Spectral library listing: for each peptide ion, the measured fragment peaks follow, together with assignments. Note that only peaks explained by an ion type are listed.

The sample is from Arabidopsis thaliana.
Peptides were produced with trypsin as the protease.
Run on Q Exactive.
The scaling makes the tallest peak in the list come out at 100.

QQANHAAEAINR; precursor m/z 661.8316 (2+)
-----
110.072 : 15 = immonium H
175.120 : 16 = y1
239.112 : 8 = b2-H2O
240.097 : 16 = b2-NH3
257.125 : 9 = b2
441.232 : 12 = y8++
473.282 : 16 = y4
562.234 : 12 = b5-NH3
602.335 : 9 = y5
652.822 : 82 = precursor-H2O++
653.318 : 100 = precursor-NH3++
673.362 : 19 = y6
744.397 : 31 = y7
881.453 : 18 = y8
1066.540 : 18 = y10
-----
Probability: 0.99

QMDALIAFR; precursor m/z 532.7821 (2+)
-----
84.045 : 21 = immonium Q-NH3
86.097 : 100 = immonium L/I
101.071 : 18 = a1
120.081 : 61 = immonium F
175.119 : 33 = y1
357.121 : 24 = b3-H2O
358.108 : 29 = b3-NH3
393.222 : 18 = y3
429.144 : 24 = b4-NH3
506.307 : 52 = y4
523.776 : 66 = precursor-H2O++
619.390 : 33 = y5
690.424 : 19 = y6
805.450 : 65 = y7
-----
Probability: 0.99

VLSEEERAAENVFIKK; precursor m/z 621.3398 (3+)
-----
129.102 : 48 = y1-H2O
130.086 : 8 = y1-NH3
147.112 : 14 = y1
185.165 : 52 = a2
213.159 : 19 = b2
257.196 : 4 = y2-H2O
275.207 : 17 = y2
388.294 : 6 = y3
535.358 : 6 = y4
717.393 : 8 = y12++
816.920 : 8 = y14-NH3++
825.426 : 100 = y14++
881.968 : 24 = y15++
-----
Probability: 0.99

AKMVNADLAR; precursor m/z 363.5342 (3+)
-----
84.081 : 55 = immonium K-NH3
86.097 : 100 = immonium L/I
87.056 : 14 = immonium N
88.040 : 9 = immonium D
104.053 : 15 = immonium M
158.092 : 10 = y1-NH3
175.119 : 54 = y1
200.139 : 15 = b2
229.131 : 7 = y2-NH3
246.156 : 58 = y2
331.177 : 7 = b3
359.240 : 58 = y3
430.248 : 9 = b4
474.266 : 40 = y4
544.293 : 7 = b5
545.299 : 17 = y5
-----
Probability: 0.99

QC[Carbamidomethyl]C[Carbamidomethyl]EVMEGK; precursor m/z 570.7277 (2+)
-----
84.081 : 93 = immonium K-NH3
129.103 : 100 = y1-H2O
130.087 : 32 = y1-NH3
147.113 : 47 = y1
204.135 : 88 = y2
464.219 : 56 = y4
561.726 : 43 = precursor-H2O++
852.354 : 36 = y7
-----
Probability: 0.99

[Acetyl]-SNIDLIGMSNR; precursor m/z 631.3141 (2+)
-----
87.056 : 13 = immonium N
102.055 : 4 = a1
112.087 : 3 = immonium R-NH3
130.050 : 9 = b1
158.092 : 3 = y1-NH3
175.119 : 10 = y1
200.139 : 12 = internal NI-CO
226.082 : 62 = b2-H2O
228.133 : 7 = internal NI
244.093 : 34 = b2
272.135 : 3 = y2-NH3
289.161 : 4 = y2
329.182 : 29 = a3
340.148 : 2 = b3-NH3
342.204 : 4 = internal IDL
343.162 : 15 = internal NID
357.176 : 34 = b3
359.169 : 5 = y3-NH3
376.193 : 17 = y3
454.192 : 8 = b4-H2O
455.177 : 11 = b4-NH3
472.203 : 46 = b4
507.236 : 13 = y4
546.244 : 3 = y5-H2O
547.230 : 6 = y5-NH3
564.255 : 100 = y5
585.290 : 8 = b5
660.314 : 3 = y6-NH3
677.339 : 56 = y6
790.423 : 34 = y7
887.435 : 6 = y8-H2O
888.418 : 3 = y8-NH3
905.450 : 86 = y8
1018.537 : 6 = y9
-----
Probability: 0.99